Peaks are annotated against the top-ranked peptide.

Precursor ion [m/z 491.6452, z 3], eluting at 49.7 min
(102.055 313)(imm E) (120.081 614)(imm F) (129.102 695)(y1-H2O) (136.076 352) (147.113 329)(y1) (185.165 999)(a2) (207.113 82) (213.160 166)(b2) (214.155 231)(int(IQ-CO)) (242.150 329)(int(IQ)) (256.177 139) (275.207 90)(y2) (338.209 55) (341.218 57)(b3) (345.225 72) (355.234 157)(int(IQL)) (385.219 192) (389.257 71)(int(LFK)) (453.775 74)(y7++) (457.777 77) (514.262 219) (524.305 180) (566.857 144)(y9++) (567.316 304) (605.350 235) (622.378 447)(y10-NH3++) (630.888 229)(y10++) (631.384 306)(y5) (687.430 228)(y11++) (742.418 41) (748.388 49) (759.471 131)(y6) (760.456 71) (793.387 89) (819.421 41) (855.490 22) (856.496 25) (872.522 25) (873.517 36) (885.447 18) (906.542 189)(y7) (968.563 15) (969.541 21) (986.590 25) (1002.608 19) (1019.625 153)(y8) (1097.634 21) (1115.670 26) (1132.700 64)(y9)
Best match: VIQLLFKEINKK
Est. probability: 99%
Elemental formula: C70H121N17O17
Precursor error: +0.8 ppm
Cleavages seen: 9 of 11
Protein: Chromosome-associated kinesin KIF4 (Kif4, P33174)
Measured neutral mass: 1471.914 Da

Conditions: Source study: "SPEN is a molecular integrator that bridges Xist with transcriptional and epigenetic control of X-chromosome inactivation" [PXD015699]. The sample originates from Mus musculus. Sample details: material: nuclear extract; extract: GFP-trap immunoprecipitate. Digestion protease: trypsin. Instrument: Q Exactive HF-X (fragmentation by HCD).